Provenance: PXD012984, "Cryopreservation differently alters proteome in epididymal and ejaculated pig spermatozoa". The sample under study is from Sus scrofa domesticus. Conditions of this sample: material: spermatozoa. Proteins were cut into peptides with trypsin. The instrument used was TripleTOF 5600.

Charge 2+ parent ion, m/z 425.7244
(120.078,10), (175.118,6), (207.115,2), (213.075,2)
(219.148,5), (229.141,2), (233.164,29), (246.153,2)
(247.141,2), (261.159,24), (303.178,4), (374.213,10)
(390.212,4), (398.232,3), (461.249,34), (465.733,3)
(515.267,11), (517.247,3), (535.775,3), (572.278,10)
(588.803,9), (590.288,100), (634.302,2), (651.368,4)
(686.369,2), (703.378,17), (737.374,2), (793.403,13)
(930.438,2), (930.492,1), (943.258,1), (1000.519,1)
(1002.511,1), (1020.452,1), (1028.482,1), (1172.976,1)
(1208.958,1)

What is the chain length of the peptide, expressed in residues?
Number of residues: 8.

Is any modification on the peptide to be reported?
No, nothing to report.

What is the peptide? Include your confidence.
1) FLESAGAR [0.99]

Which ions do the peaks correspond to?
F immonium (120.078); y(1) (175.118); a(2) (233.164); y(2) (246.153); b(2) (261.159); y(3) (303.178); y(4) (374.213); y(5) (461.249); y(6)-H2O (572.278); y(6) (590.288); y(7) (703.378)

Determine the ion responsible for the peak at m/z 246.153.
m/z 246.153 is identified as y(2), representing the last 2 residues (AR), charge 1+.